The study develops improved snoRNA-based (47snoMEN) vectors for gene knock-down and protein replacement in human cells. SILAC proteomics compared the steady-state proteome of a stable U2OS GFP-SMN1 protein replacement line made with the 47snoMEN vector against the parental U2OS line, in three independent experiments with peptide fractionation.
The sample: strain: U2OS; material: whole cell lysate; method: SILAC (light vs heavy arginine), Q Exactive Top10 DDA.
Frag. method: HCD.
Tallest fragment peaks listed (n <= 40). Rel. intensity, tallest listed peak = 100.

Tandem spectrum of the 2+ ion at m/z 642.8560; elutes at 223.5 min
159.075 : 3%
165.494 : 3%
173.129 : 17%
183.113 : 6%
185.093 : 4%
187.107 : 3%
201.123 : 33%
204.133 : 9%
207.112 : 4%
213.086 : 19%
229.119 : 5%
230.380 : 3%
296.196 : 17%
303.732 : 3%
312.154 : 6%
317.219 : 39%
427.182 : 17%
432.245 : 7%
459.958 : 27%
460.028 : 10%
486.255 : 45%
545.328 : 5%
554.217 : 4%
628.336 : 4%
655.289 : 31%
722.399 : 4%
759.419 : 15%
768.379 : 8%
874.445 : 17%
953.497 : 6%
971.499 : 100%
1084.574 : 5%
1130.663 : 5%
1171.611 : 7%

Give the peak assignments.
y9 971.499 | y9^2 486.255 | y3 317.219 | b2 201.123 | internal PDVDLD 655.289 | internal PD 213.086 | a2 173.129 | internal PDVD 427.182 | b3-H2O 296.196 | y8 874.445 | y7 759.419 | y2 204.133 | y4 432.245 | y11 1171.611 | internal PDV 312.154 | b2-H2O 183.113 | y9-H2O 953.497 | y10 1084.574 | internal DL 229.119 | y5 545.328 | internal PD-CO 185.093 | y2-NH3 187.107

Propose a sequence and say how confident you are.
ISIPDVDLDLKG
Chance of being right: 99%
Other possibilities: none in contention

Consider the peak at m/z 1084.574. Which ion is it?
It is y10 at m/z 1084.574: the last 10 residues (IPDVDLDLKG), charge 1+.

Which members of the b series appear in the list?
b2.

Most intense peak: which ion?
The ion at m/z 971.499 is y9, corresponding to the last 9 residues (PDVDLDLKG), charge 1+.

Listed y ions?
y2, y3, y4, y5, y7, y8, y9, y10 and y11.